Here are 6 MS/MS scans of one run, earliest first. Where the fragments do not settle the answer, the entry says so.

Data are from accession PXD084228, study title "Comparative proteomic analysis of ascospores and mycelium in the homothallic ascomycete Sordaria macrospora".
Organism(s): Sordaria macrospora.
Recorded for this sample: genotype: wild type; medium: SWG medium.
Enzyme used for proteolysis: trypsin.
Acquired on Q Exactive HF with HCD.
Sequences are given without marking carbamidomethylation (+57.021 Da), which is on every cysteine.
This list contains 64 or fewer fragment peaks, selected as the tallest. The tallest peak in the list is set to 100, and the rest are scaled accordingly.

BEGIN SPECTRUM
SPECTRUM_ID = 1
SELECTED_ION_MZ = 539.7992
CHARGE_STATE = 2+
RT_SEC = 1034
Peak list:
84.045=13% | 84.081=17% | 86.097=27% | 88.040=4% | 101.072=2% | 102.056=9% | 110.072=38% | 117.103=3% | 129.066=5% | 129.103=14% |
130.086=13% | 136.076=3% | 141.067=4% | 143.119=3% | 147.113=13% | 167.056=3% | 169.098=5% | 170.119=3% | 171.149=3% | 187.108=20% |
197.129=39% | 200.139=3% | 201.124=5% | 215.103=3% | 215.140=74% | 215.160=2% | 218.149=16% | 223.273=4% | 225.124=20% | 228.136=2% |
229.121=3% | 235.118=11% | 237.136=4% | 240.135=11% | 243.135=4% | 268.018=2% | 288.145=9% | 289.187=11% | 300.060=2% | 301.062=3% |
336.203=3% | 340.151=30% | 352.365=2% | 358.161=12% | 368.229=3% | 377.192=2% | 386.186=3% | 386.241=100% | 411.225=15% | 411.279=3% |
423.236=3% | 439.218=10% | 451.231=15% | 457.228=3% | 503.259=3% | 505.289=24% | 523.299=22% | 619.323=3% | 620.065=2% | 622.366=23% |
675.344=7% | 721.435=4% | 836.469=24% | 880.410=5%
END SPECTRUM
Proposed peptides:
1) ELDVVHPAAK	99%
Backbone bonds with an ion: 8 of 9
Labelled peaks:
- 84.045: immonium E-H2O
- 84.081: immonium K-NH3
- 86.097: immonium L/I
- 88.040: immonium D
- 102.056: a1
- 110.072: immonium H
- 129.103: y1-H2O
- 130.086: y1-NH3
- 147.113: y1
- 169.098: PA internal
- 187.108: DV-CO internal
- 200.139: y2-H2O
- 201.124: y2-NH3
- 215.103: DV internal
- 215.140: a2
- 218.149: y2
- 225.124: b2-H2O
- 229.121: LD internal
- 235.118: HP internal
- 237.136: VH internal
- 240.135: PAA internal
- 243.135: b2
- 289.187: y3
- 336.203: VVH internal
- 340.151: b3-H2O
- 358.161: b3
- 368.229: y4-H2O
- 377.192: HPAA internal
- 386.241: y4
- 439.218: b4-H2O
- 451.231: DVVH internal
- 457.228: b4
- 523.299: y5
- 622.366: y6
- 675.344: b6-H2O
- 721.435: y7
- 836.469: y8

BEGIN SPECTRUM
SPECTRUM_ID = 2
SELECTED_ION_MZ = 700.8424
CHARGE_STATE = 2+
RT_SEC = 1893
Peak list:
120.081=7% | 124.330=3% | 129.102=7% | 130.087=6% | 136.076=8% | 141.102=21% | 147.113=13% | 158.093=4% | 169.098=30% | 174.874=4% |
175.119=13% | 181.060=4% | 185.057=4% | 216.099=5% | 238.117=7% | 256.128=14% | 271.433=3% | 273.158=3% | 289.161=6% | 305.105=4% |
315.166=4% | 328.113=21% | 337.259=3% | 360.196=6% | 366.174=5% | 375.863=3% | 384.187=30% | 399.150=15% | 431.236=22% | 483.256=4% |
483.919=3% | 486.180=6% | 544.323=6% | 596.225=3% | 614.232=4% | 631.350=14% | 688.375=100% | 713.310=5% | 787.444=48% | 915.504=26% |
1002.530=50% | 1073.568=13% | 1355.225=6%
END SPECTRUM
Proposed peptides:
1) DDPASQVGSIAAGGR	99%
Backbone bonds with an ion: 11 of 14
Labelled peaks:
- 141.102: PA-CO internal
- 158.093: y1-NH3
- 169.098: PA internal
- 175.119: y1
- 216.099: SQ internal
- 238.117: PAS-H2O internal
- 256.128: PAS internal
- 289.161: y3
- 315.166: SQV internal
- 328.113: b3
- 360.196: y4
- 384.187: PASQ internal
- 399.150: b4
- 431.236: y5
- 483.256: PASQV internal
- 486.180: b5
- 544.323: y6
- 596.225: b6-H2O
- 614.232: b6
- 631.350: y7
- 688.375: y8
- 713.310: b7
- 787.444: y9
- 915.504: y10
- 1002.530: y11
- 1073.568: y12

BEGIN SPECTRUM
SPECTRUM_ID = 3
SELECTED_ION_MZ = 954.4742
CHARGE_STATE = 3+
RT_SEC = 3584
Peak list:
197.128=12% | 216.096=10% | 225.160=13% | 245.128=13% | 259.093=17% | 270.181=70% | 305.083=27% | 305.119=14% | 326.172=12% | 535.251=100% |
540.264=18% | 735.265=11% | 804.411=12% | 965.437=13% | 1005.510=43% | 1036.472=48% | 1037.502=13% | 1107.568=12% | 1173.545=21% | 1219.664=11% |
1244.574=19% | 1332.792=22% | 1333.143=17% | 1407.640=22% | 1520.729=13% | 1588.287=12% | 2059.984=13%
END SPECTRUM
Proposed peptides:
1) LGVIGM(+15.99)NTPVEVDIYAHANSTNVMGSR	90%
Backbone bonds with an ion: 8 of 26
Labelled peaks:
- 245.128: y2-NH3
- 270.181: b3
- 326.172: PVE internal
- 540.264: PVEVD internal
- 965.437: y9
- 1036.472: y10
- 1173.545: y11
- 1244.574: y12
- 1407.640: y13
- 1520.729: y14
- 2059.984: y19

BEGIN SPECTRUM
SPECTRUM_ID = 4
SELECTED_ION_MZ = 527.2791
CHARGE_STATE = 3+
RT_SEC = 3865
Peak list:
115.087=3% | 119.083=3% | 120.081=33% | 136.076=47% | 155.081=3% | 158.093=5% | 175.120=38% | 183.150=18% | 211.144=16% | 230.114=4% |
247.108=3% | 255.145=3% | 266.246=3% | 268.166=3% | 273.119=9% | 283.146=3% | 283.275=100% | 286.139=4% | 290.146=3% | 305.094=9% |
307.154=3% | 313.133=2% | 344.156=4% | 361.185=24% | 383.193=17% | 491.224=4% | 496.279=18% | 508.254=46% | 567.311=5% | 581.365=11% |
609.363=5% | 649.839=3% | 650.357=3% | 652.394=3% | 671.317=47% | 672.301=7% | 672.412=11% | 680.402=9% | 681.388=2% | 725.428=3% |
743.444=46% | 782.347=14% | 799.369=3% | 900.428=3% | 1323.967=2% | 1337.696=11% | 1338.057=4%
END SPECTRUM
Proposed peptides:
1) LPIGDLATQYFADR	99%
Backbone bonds with an ion: 10 of 13
Labelled peaks:
- 120.081: immonium F
- 136.076: immonium Y
- 158.093: y1-NH3
- 175.120: y1
- 183.150: a2
- 211.144: b2
- 230.114: TQ internal
- 268.166: PIG internal
- 273.119: y2-NH3
- 286.139: IGD internal
- 290.146: y2
- 344.156: y3-NH3
- 361.185: y3
- 383.193: PIGD internal
- 491.224: y4-NH3
- 496.279: b5
- 508.254: y4
- 581.365: a6
- 609.363: b6
- 671.317: y5
- 680.402: b7
- 782.347: y6-NH3
- 799.369: y6
- 900.428: y7

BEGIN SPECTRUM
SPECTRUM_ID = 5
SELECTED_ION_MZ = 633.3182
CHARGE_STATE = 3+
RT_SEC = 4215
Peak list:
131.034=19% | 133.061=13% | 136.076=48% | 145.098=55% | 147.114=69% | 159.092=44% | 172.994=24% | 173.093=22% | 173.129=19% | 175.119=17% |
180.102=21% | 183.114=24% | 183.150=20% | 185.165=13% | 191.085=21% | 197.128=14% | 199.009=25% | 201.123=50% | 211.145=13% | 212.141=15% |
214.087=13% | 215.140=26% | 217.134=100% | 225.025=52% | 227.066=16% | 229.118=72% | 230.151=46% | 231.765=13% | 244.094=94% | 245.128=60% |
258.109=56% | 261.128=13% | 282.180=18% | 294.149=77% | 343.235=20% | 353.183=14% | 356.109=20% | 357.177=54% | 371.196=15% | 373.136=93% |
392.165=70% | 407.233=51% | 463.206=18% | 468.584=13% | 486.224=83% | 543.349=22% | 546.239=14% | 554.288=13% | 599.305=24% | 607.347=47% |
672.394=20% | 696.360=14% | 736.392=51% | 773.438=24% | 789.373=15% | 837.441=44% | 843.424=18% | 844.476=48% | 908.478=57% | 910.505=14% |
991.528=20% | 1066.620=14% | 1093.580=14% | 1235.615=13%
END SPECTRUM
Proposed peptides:
1) IDQELPFM(+15.99)ATESILM(+15.99)K	99%
Backbone bonds with an ion: 13 of 15
Labelled peaks:
- 147.114: y1
- 201.123: a2
- 229.118: b2
- 230.151: y2-CH4SO
- 294.149: y2
- 343.235: y3-CH4SO
- 353.183: QEL-H2O internal
- 357.177: b3
- 371.196: QEL internal
- 373.136: DQE internal
- 392.165: PFM(+15.99) internal
- 407.233: y3
- 486.224: b4
- 543.349: y5-CH4SO
- 599.305: b5
- 607.347: y5
- 672.394: y6-CH4SO
- 696.360: b6
- 736.392: y6
- 773.438: y7-CH4SO
- 837.441: y7
- 843.424: b7
- 844.476: y8-CH4SO
- 908.478: y8

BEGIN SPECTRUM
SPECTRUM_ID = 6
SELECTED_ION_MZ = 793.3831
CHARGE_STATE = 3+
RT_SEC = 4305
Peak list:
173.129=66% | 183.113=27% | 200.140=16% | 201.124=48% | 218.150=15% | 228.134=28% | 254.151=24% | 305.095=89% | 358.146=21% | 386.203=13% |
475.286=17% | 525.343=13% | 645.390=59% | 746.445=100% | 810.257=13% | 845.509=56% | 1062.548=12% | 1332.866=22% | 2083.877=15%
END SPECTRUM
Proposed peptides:
1) SDDGQYTFSMSSGGLVTGLSGLAK	60%
Labelled peaks:
- 200.140: y2-H2O
- 201.124: y2-NH3
- 218.150: y2
- 228.134: GGL internal
- 475.286: y5
- 645.390: y7
- 746.445: y8
- 845.509: y9